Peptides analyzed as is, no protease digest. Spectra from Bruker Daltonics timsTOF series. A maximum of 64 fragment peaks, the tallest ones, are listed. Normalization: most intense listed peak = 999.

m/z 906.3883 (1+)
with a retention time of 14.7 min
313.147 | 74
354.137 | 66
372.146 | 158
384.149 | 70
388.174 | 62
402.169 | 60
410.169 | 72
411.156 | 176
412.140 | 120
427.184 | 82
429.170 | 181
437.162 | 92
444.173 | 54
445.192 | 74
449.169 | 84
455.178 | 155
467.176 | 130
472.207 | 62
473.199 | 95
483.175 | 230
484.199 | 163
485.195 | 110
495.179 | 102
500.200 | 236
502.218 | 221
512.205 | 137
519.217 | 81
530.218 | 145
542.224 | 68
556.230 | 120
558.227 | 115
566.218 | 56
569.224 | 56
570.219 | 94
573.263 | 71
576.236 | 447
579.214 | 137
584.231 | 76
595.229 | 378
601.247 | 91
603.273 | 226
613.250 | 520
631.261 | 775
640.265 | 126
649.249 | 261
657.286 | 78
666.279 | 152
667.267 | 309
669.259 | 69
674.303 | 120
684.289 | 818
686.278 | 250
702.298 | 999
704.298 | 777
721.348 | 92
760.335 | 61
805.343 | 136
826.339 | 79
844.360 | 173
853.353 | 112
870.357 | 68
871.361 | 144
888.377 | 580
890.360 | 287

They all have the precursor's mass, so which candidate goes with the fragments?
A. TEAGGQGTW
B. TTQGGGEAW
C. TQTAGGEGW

B. The counts of b and y ions that match are 3 for A, 9 for B and 3 for C.

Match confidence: high, 99%
Annotated peaks: 702.298 -> b8, 684.289 -> b8-H2O, 704.298 -> y7, 631.261 -> b7, 888.377 -> p-H2O, 613.250 -> b7-H2O, 576.236 -> y6, 686.278 -> y7-H2O, 603.273 -> a7, 502.218 -> b6, 484.199 -> b6-H2O, 805.343 -> y8, 674.303 -> a8, 558.227 -> y6-H2O, 485.195 -> b6-NH3, 427.184 -> b5-H2O, 519.217 -> y5, 445.192 -> b5, 388.174 -> b4, 444.173 -> y4-H2O